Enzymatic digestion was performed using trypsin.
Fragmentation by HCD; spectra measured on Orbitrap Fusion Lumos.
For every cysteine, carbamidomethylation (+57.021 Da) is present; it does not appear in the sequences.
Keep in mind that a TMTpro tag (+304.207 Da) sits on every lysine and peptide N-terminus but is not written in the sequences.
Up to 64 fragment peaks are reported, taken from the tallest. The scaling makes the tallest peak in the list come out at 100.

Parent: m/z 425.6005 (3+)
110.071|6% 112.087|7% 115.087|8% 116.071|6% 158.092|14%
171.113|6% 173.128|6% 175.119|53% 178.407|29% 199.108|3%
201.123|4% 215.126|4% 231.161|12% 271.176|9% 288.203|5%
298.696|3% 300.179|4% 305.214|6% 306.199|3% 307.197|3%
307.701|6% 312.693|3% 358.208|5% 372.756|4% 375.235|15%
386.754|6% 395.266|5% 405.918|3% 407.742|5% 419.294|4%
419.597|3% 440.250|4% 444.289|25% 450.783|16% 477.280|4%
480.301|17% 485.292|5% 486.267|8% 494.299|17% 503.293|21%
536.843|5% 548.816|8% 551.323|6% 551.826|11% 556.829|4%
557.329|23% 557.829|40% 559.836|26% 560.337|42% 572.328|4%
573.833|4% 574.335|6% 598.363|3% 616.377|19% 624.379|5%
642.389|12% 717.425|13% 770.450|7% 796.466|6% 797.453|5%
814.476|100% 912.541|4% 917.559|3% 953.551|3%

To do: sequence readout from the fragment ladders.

The 3+ precursor ion, m/z 425.6005, has neutral mass 1273.780 Da.

The y-ion series, read from the C-terminus, with a start of 19.018 (water plus a proton):
y1 175.119: +156.101 = R
y2 288.203: +113.084 = L/I
y3 375.235: +87.032 = S
y4 503.293: +128.058 = Q
y5 616.377: +113.084 = L/I
y6 717.425: +101.048 = T
y7 814.476: +97.051 = P
MH+ - last y ion: 460.31 = R with the terminal +304.21

The peptide comes out as RPTLQSLR, calculated mass 1273.779 Da. The mass differences alone cannot distinguish L from I.

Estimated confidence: 0.99
Peak assignments: 112.09 = immonium R-NH3 | 158.09 = y1-NH3 | 171.11 = int. PT-CO | 173.13 = int. SL-CO | 175.12 = y1 | 199.11 = int. PT | 201.12 = int. SL | 231.16 = b1(2+) | 271.18 = y2-NH3 | 288.20 = y2 | 300.18 = y5-NH3(2+) | 305.21 = tag ion | 358.21 = y3-NH3 | 375.24 = y3 | 386.75 = b4(2+) | 407.74 = y7(2+) | 419.60 = precursor-H2O(3+) | 440.25 = int. PTLQ | 450.78 = b5(2+) | 486.27 = y4-NH3 | 494.30 = b6(2+) | 503.29 = y4 | 598.36 = y5-H2O | 616.38 = y5 | 642.39 = b3-NH3 | 717.43 = y6 | 796.47 = y7-H2O | 797.45 = y7-NH3 | 814.48 = y7